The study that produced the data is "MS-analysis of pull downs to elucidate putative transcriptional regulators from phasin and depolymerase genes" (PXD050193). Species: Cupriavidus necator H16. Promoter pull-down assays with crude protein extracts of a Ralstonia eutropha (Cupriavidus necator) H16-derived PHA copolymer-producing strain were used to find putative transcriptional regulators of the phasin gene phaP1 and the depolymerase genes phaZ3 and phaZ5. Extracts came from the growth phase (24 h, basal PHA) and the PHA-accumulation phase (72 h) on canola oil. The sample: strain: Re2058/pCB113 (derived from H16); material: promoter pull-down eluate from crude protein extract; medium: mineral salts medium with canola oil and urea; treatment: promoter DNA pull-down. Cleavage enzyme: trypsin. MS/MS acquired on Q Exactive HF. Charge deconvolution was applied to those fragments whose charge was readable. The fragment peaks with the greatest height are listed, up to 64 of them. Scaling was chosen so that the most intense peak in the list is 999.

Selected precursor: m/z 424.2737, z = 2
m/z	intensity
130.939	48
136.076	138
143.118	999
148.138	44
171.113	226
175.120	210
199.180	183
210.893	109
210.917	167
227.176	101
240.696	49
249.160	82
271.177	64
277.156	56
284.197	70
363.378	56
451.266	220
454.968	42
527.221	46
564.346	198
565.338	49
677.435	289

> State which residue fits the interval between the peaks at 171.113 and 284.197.
Observed 113.084, residue mass 113.084, matched to leucine or isoleucine (L/I).

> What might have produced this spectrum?
GILLYLR - 0.98

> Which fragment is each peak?
175.120: y1 +R | 451.266: y3 +YL | 564.346: y4 +L | 677.435: y5 +L | 171.113: b2 +GI | 284.197: b3 +L | 271.177: y2-17 | 143.118: a2 | 199.180: int(IL-28) | 227.176: int(IL) | 249.160: int(LY-28) | 277.156: int(LY) | 136.076: immonium Y

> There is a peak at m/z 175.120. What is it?
The signal at m/z 175.120 corresponds to y1, namely the last residue (R), charge 1+.

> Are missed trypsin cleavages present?
No site was missed.

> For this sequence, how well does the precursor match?
With a calculated m/z of 424.2736, the error comes to +0.1 ppm.